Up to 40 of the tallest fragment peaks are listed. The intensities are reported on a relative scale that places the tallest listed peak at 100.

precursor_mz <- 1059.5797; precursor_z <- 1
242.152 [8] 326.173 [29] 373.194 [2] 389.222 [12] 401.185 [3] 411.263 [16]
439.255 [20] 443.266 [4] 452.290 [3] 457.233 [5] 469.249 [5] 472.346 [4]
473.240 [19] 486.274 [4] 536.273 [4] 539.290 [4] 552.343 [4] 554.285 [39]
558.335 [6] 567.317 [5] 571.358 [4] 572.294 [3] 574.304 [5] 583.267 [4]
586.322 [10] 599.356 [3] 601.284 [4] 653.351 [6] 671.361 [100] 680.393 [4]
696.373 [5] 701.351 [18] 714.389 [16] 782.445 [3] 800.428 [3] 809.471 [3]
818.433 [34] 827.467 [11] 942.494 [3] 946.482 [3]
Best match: LQFPLDLDV, probability 80% / IQFPLDLDV, probability 20%
The I/L forms fit the peaks equally well.
Measured neutral mass: 1058.572 Da
Peak annotations (first sequence):
242.152 [8](b2) 326.173 [29](int PLD) 373.194 [2](int QFP) 389.222 [12](b3) 401.185 [3](?) 411.263 [16](?)
439.255 [20](int PLDL) 443.266 [4](?) 452.290 [3](?) 457.233 [5](int LDLD) 469.249 [5](b4-NH3) 472.346 [4](?)
473.240 [19](int FPLD) 486.274 [4](b4) 536.273 [4](?) 539.290 [4](?) 552.343 [4](?) 554.285 [39](int PLDLD)
558.335 [6](?) 567.317 [5](?) 571.358 [4](a5) 572.294 [3](?) 574.304 [5](y5) 583.267 [4](?)
586.322 [10](?) 599.356 [3](b5) 601.284 [4](?) 653.351 [6](y6-H2O) 671.361 [100](y6) 680.393 [4](?)
696.373 [5](b6-H2O) 701.351 [18](?) 714.389 [16](b6) 782.445 [3](?) 800.428 [3](y7-H2O) 809.471 [3](b7-H2O)
818.433 [34](y7) 827.467 [11](b7) 942.494 [3](b8) 946.482 [3](y8)

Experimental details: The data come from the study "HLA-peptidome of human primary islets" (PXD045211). The sample material stems from Homo sapiens. Sample conditions: material: pancreatic islets; clinical group: non-diabetic donor; treatment: none (untreated); extract: HLA class I-bound peptides (W6/32 immunoprecipitation). Digestion enzyme: none used. MS/MS acquired on timsTOF SCP.